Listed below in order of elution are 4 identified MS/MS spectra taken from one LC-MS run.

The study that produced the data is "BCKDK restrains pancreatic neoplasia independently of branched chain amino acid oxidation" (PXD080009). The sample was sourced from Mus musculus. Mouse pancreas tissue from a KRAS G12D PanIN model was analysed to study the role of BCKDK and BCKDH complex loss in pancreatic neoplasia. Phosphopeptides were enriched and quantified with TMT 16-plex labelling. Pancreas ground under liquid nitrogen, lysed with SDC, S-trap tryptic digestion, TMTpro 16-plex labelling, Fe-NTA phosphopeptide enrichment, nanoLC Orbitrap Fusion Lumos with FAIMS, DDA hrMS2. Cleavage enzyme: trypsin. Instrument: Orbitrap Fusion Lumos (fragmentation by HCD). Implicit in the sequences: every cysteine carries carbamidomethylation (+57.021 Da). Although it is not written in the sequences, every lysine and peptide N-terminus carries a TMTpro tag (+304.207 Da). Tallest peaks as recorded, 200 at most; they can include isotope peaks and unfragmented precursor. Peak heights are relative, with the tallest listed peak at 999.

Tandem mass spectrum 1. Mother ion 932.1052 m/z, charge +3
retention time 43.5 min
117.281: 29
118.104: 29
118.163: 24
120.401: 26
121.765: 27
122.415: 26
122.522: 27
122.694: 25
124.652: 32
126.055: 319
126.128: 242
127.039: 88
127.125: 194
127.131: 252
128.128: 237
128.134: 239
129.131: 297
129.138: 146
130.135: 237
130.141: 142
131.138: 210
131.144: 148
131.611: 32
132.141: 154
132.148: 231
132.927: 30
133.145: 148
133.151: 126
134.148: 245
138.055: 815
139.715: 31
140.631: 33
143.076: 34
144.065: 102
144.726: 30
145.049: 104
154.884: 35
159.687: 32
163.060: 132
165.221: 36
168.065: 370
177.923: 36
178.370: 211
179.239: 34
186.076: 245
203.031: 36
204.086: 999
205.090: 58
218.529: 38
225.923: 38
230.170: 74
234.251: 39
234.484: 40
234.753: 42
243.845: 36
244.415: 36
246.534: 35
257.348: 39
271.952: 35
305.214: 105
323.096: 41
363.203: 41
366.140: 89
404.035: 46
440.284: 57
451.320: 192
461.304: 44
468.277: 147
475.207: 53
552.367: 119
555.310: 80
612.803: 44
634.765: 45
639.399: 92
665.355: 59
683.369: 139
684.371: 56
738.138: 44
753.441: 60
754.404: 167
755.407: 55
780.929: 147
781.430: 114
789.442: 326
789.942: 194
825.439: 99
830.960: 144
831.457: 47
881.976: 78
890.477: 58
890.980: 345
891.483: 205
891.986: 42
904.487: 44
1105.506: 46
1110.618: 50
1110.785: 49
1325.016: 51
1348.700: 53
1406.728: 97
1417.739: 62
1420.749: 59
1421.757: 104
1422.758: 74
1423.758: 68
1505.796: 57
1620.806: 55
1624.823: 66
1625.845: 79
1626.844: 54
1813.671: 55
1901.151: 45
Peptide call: YSQAAN[Glycan:HexNAc2Hex5]STK
Chance of being right: 90%
Modifications: an N-glycan of composition HexNAc2Hex5 on N6
Error: +0.1 ppm
Fragment assignments: 204.086 ox HexNAc | 138.055 ox HexNAc fragment | 168.065 ox HexNAc-2H2O | 890.980 Y1 2+ | 789.442 Y0 2+ | 129.131 reporter ion | 127.131 reporter ion | 186.076 ox HexNAc-H2O | 134.148 reporter ion | 126.128 reporter ion | 128.134 reporter ion | 130.135 reporter ion | 128.128 reporter ion | 132.148 reporter ion | 131.138 reporter ion | 891.483 Y1 2+ M+1 | 789.942 Y0 2+ M+1 | 127.125 reporter ion | 451.320 y1 | 754.404 b4 | 132.141 reporter ion | 133.145 reporter ion | 131.144 reporter ion | 468.277 b1 | 129.138 reporter ion | 130.141 reporter ion | 683.369 b3 | 133.151 reporter ion | 552.367 y2 | 305.214 cleaved tag | 144.065 ox HexNAc fragment | 825.439 b5 | 639.399 y3 | 366.140 ox HexHexNAc | 555.310 b2 | 753.441 y4 | 665.355 b3-H2O | 205.090 ox HexNAc M+1 | 440.284 a1 | 684.371 b3 M+1 | 755.407 b4 M+1 | 891.986 Y1 2+ M+2

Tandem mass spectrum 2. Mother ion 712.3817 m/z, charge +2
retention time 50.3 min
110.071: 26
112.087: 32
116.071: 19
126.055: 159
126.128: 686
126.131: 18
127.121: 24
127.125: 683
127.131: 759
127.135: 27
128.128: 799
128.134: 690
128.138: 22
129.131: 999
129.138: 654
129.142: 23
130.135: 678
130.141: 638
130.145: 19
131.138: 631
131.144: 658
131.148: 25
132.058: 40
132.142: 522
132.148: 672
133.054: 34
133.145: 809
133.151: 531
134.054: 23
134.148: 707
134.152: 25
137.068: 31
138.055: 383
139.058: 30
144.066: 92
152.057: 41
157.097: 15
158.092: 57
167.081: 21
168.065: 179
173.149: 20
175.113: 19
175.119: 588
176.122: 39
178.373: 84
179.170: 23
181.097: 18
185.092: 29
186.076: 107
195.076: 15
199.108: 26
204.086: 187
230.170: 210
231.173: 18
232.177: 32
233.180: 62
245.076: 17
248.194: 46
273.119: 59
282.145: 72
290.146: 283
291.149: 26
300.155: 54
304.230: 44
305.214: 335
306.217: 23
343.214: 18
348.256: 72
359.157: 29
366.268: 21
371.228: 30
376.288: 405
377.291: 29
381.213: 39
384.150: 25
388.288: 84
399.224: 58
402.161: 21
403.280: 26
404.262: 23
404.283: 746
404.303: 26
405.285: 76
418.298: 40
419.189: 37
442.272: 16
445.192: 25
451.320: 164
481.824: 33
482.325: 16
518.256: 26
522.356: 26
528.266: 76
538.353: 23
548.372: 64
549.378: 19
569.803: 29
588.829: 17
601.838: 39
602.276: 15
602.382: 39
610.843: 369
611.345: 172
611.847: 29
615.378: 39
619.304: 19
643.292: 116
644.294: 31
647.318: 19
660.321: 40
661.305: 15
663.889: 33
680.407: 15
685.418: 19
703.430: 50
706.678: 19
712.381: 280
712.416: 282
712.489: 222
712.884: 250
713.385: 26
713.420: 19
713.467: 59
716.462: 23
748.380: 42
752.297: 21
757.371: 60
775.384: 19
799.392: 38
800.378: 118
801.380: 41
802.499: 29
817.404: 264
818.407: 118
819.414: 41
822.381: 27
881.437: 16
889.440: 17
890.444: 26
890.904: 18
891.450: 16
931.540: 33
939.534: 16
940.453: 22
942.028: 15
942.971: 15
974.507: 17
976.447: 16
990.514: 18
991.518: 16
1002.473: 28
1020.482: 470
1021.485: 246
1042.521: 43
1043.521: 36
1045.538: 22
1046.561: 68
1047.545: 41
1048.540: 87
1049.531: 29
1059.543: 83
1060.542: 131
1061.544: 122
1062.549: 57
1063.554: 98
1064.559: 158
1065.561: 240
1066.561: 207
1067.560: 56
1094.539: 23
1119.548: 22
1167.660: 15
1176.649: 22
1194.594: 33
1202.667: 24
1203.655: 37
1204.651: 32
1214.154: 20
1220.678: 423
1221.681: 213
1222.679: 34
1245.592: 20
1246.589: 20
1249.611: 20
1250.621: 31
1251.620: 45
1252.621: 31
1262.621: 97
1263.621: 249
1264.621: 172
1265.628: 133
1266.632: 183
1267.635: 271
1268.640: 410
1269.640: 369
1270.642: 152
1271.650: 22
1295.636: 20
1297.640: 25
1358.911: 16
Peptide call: VPTTVEDR + O-linked sugar of composition HexNAc1 (+203.079 Da) (site open)
Chance of being right: 90%
Fragment assignments: 129.131 reporter ion | 133.145 reporter ion | 128.128 reporter ion | 127.131 reporter ion | 404.283 b1 | 134.148 reporter ion | 128.134 reporter ion | 126.128 reporter ion | 127.125 reporter ion | 130.135 reporter ion | 132.148 reporter ion | 131.144 reporter ion | 129.138 reporter ion | 130.141 reporter ion | 131.138 reporter ion | 175.119 y1 | 133.151 reporter ion | 132.142 reporter ion | 1220.678 Y0 | 376.288 a1 | 138.055 ox HexNAc fragment | 610.843 Y0 2+ | 305.214 cleaved tag | 290.146 y2 | 712.381 precursor 2+ | 817.404 y7 | 712.884 precursor 2+ M+1 | 1221.681 Y0 M+1 | 204.086 ox HexNAc | 168.065 ox HexNAc-2H2O | 611.345 Y0 2+ M+1 | 800.378 y7-NH3 | 818.407 y7 M+1 | 643.292 internal PTTVED | 186.076 ox HexNAc-H2O | 144.066 ox HexNAc fragment | 528.266 internal PTTVE | 405.285 b1 M+1 | 282.145 internal PTT-H2O | 1046.561 b7 | 273.119 y2-NH3 | 399.224 internal PTTV | 158.092 y1-NH3 | 300.155 internal PTT | 703.430 b4 | 801.380 y7-NH3 M+1 | 819.414 y7 M+2 | 176.122 y1 M+1 | 602.382 b3 | 799.392 y7-H2O | 419.189 y3 | 1222.679 Y0 M+2 | 931.540 b6 | 112.087 imm. R-NH3 | 644.294 internal PTTVED M+1 | 139.058 ox HexNAc fragment M+1 | 377.291 a1 M+1 | 802.499 b5 | 611.847 Y0 2+ M+2 | 127.135 reporter ion | 291.149 y2 M+1 | 713.385 precursor 2+ M+2 | 199.108 internal PT | 518.256 y4 | 131.148 reporter ion | 445.192 internal TVED | 134.152 reporter ion | 127.121 reporter ion | 306.217 cleaved tag M+1 | 129.142 reporter ion | 128.138 reporter ion | 402.161 y3-NH3 | 130.145 reporter ion | 181.097 internal PT-H2O | 126.131 reporter ion | 245.076 internal ED

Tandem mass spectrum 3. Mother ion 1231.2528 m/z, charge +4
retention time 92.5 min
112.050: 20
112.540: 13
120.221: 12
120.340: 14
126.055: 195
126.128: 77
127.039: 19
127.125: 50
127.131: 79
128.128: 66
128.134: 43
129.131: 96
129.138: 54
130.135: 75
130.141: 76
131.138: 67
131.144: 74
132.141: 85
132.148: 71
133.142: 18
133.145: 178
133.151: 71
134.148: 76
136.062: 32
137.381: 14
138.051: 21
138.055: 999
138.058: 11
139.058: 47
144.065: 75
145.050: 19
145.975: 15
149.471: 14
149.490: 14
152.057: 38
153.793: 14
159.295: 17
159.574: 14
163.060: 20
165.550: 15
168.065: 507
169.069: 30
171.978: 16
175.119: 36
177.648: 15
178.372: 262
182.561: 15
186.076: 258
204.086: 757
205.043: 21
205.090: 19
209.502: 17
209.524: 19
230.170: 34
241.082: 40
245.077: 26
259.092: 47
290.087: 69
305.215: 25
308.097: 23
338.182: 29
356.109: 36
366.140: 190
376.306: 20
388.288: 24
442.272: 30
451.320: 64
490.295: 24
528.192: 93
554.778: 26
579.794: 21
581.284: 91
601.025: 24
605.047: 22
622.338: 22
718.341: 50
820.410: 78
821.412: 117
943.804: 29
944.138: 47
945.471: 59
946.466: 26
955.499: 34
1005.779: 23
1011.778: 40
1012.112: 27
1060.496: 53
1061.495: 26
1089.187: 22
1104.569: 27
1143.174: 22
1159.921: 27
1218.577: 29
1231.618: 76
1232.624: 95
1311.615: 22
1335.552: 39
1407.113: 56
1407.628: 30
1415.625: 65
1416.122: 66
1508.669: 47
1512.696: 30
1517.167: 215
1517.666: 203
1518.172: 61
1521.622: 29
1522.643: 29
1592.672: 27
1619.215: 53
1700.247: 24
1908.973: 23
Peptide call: STENN[Glycan:HexNAc4Hex6NeuGc1]DSSVAWCDDNLHGWYR
Chance of being right: 90%
Modifications: an N-glycan of composition HexNAc4Hex6NeuGc1 on N5
Error: +4.1 ppm
Fragment assignments: 138.055 ox HexNAc fragment | 204.086 ox HexNAc | 168.065 ox HexNAc-2H2O | 186.076 ox HexNAc-H2O | 1517.167 Y1 2+ | 1517.666 Y1 2+ M+1 | 366.140 ox HexHexNAc | 133.145 reporter ion | 129.131 reporter ion | 528.192 ox Hex2HexNAc | 581.284 y4 | 132.141 reporter ion | 127.131 reporter ion | 126.128 reporter ion | 134.148 reporter ion | 130.141 reporter ion | 144.065 ox HexNAc fragment | 130.135 reporter ion | 131.144 reporter ion | 132.148 reporter ion | 133.151 reporter ion | 290.087 ox NeuGc-H2O | 131.138 reporter ion | 128.128 reporter ion | 1416.122 Y0 2+ M+1 | 1415.625 Y0 2+ | 1518.172 Y1 2+ M+2 | 945.471 y7 | 129.138 reporter ion | 1060.496 y8 | 127.125 reporter ion | 718.341 y5 | 139.058 ox HexNAc fragment M+1 | 128.134 reporter ion | 1011.778 Y1 3+ | 1335.552 y10 | 175.119 y1 | 169.069 ox HexNAc-2H2O M+1 | 338.182 y2 | 1521.622 y11 | 1012.112 Y1 3+ M+1 | 1592.672 y12 | 946.466 y7 M+1 | 1061.495 y8 M+1 | 305.215 cleaved tag | 308.097 ox NeuGc | 622.338 b3 | 205.090 ox HexNAc M+1 | 133.142 reporter ion

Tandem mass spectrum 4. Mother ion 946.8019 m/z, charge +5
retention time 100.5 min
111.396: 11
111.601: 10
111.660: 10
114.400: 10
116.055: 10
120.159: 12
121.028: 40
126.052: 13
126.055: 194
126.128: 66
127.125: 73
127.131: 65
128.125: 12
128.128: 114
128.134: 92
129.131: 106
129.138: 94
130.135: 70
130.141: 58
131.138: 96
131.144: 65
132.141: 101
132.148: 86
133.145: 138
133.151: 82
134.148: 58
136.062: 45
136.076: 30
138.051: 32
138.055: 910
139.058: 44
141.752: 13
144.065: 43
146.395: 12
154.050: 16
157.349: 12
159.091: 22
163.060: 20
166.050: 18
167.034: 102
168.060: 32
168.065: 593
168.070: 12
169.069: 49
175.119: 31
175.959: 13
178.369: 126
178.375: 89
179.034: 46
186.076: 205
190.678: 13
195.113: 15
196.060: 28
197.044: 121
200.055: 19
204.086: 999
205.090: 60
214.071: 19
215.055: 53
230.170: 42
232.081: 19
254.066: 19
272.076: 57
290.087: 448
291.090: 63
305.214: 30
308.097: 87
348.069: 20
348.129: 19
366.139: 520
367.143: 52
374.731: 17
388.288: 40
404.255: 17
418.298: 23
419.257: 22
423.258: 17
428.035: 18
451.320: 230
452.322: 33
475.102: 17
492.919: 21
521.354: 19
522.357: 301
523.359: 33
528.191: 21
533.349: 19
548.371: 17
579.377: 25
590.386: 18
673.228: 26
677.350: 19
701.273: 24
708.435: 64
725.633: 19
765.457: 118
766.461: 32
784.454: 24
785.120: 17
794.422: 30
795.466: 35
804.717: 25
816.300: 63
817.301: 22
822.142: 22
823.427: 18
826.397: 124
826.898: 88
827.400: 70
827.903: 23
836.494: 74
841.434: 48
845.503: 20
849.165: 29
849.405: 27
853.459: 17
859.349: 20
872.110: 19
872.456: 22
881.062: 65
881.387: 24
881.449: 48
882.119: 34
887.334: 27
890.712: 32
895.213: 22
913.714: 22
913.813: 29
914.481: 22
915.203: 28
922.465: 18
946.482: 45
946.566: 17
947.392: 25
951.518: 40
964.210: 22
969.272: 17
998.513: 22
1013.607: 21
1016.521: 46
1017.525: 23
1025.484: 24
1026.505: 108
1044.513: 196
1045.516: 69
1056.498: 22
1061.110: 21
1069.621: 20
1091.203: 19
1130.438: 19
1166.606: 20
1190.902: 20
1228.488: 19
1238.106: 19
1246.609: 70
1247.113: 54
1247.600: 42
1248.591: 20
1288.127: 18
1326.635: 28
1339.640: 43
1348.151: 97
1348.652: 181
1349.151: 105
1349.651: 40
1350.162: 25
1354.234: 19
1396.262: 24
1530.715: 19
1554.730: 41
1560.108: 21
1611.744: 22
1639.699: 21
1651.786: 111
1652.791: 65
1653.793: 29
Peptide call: N[Glycan:HexNAc4Hex5NeuGc2]ATSYPPMCSQDAGWAK isolated at M+1
Chance of being right: 90%
Modifications: an N-glycan of composition HexNAc4Hex5NeuGc2 on N1
Fragment assignments: 204.086 ox HexNAc | 138.055 ox HexNAc fragment | 168.065 ox HexNAc-2H2O | 366.139 ox HexHexNAc | 290.087 ox NeuGc-H2O | 522.357 y2 | 451.320 y1 | 186.076 ox HexNAc-H2O | 1348.652 Y1 2+ M+1 | 133.145 reporter ion | 826.397 y12 2+ | 765.457 y4 | 128.128 reporter ion | 1651.786 y12 | 129.131 reporter ion | 1349.151 Y1 2+ M+2 | 132.141 reporter ion | 1348.151 Y1 2+ | 131.138 reporter ion | 129.138 reporter ion | 128.134 reporter ion | 826.898 y12 2+ M+1 | 308.097 ox NeuGc | 132.148 reporter ion | 133.151 reporter ion | 836.494 y5 | 127.125 reporter ion | 130.135 reporter ion | 1246.609 Y0 2+ | 827.400 y12 2+ M+2 | 126.128 reporter ion | 131.144 reporter ion | 1652.791 y12 M+1 | 127.131 reporter ion | 708.435 y3 | 291.090 ox NeuGc-H2O M+1 | 205.090 ox HexNAc M+1 | 134.148 reporter ion | 130.141 reporter ion | 1247.113 Y0 2+ M+1 | 367.143 ox HexHexNAc M+1 | 169.069 ox HexNAc-2H2O M+1 | 841.434 b5 | 139.058 ox HexNAc fragment M+1 | 144.065 ox HexNAc fragment | 1554.730 y11 | 951.518 y6 | 1349.651 Y1 2+ M+3 | 452.322 y1 M+1 | 523.359 y2 M+1 | 766.461 y4 M+1 | 305.214 cleaved tag | 136.076 imm. Y | 1653.793 y12 M+2 | 701.273 internal PPMCSQ | 827.903 y12 2+ M+3 | 1611.744 Y4 2+ | 159.091 imm. W | 419.257 b1 | 528.191 ox Hex2HexNAc | 1639.699 b12-NH3 | 1530.715 Y3 2+ | 195.113 internal PP | 128.125 reporter ion